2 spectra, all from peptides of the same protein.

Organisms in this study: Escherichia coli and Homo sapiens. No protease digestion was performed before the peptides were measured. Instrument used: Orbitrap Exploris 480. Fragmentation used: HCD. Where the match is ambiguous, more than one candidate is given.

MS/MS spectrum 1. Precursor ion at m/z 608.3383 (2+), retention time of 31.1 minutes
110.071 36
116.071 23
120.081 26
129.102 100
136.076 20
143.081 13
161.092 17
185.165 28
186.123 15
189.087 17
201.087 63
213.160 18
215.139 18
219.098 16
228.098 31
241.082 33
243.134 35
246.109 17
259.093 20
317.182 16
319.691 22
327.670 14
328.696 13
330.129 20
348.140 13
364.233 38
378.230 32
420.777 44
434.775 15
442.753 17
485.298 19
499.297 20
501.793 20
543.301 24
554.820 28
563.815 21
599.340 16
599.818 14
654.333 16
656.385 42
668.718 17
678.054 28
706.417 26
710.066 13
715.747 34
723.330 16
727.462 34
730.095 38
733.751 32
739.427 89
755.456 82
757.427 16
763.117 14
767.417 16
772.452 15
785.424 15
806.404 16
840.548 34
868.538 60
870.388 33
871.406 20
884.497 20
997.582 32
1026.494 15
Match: RGSNKLVIEEA [0.99]
Explained peaks:
201.09,y2-H2O
219.10,y2
319.69,b6-H2O^2
328.70,b6^2
330.13,y3-H2O
348.14,y3
378.23,b7^2
434.78,b8^2
499.30,b9^2
543.30,b5
563.82,b10^2
599.34,precursor-H2O^2
656.39,b6
727.46,a7
755.46,b7
840.55,a8
868.54,b8
997.58,b9

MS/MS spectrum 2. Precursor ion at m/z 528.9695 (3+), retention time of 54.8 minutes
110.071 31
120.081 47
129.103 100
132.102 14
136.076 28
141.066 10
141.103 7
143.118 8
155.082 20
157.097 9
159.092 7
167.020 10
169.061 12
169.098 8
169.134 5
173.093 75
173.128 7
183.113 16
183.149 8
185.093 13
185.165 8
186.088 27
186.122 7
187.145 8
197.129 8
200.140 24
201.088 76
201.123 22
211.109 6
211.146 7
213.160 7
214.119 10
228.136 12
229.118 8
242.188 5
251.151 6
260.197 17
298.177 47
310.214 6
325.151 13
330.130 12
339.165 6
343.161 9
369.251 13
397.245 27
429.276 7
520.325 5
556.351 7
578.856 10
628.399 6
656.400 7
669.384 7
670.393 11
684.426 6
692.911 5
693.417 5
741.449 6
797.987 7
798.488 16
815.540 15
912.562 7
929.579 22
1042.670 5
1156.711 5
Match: AEEVNLNGSGKLLKI [0.99]
Explained peaks:
132.10,y1
173.09,a2
187.15,y3^2
201.09,b2
242.19,y2-H2O
260.20,y2
325.15,internal EVN-H2O
330.13,b3
343.16,internal EVN
578.86,y11^2
628.40,y12^2
692.91,y13^2
693.42,y13^2 isotope
815.54,y8
912.56,y9-NH3
929.58,y9
1042.67,y10
1156.71,y11

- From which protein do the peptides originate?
  T-complex protein 1 subunit delta (CCT4, P50991, Homo sapiens).

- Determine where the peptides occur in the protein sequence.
  AEEVNLNGSGKLLKI (362-376), RGSNKLVIEEA (391-401).

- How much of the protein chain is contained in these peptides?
  26 of 539 residues; coverage 5%.